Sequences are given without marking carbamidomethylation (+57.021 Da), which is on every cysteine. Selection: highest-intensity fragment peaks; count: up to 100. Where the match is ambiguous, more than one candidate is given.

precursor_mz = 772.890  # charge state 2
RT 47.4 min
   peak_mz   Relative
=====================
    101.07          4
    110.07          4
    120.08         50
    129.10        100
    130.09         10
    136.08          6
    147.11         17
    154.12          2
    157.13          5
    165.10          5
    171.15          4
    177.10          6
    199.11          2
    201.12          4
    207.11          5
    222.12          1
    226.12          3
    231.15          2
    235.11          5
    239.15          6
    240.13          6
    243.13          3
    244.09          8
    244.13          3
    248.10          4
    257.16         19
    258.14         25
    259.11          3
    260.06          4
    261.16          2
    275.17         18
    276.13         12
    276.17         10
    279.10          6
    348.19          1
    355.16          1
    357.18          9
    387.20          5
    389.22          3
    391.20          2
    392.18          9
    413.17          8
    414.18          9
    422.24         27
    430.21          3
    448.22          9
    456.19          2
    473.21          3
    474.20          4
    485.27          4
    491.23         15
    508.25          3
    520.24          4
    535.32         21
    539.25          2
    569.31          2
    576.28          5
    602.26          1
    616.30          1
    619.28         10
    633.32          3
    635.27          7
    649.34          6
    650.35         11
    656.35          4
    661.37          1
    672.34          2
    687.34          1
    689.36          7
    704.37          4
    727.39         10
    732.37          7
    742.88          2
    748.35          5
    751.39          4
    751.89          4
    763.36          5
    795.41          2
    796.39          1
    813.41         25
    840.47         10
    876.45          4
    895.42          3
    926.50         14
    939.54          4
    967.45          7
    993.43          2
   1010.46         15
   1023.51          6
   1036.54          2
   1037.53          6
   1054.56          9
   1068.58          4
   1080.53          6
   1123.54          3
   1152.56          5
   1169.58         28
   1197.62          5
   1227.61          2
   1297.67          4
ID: (+43.01)-GFKDQIYDIFQK (90%)
Mods: carbamylation on the N-terminus | Molecular formula: C72H105N17O21 | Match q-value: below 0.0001 | Protein match: Eukaryotic initiation factor 4A-I (Eif4a1, P60843) | Position in protein: 191-202 | Taxon: Mus musculus | Observed mass: 1543.765 Da
Interpreted peaks:
147.11,y1
275.17,y2
422.24,y3
535.32,y4
650.35,y5
813.41,y6
926.50,y7
1054.56,y8
1169.58,y9
1297.67,y10
649.34,y10^2
248.10,b2
491.23,b4
619.28,b5
732.37,b6
895.42,b7
448.22,b7^2
1010.46,b8
1123.54,b9
129.10,y1-H2O
130.09,y1-NH3
257.16,y2-H2O
258.14,y2-NH3
633.32,y5-NH3
795.41,y6-H2O
796.39,y6-NH3
1036.54,y8-H2O
1037.53,y8-NH3
1152.56,y9-NH3
473.21,b4-H2O
474.20,b4-NH3
602.26,b5-NH3
993.43,b8-NH3
704.37,a6
244.09,internal-DQ
244.13,internal-KD
261.16,internal-IF
276.13,internal-FQ
276.17,internal-FK
279.10,internal-YD
357.18,internal-DQI
389.22,internal-IFQ
391.20,internal-FKD
392.18,internal-IYD
485.27,internal-KDQI
520.24,internal-DQIY
539.25,internal-YDIF
101.07,imm(Q)
120.08,imm(F)
136.08,imm(Y)

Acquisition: Species of origin: Mus musculus. The sample: strain: NIH3T3; material: cell lysate; extract: biotinylated 20(S)-hydroxycholesterol probe pulldown. Digest: trypsin. Peptide fragmentation: HCD.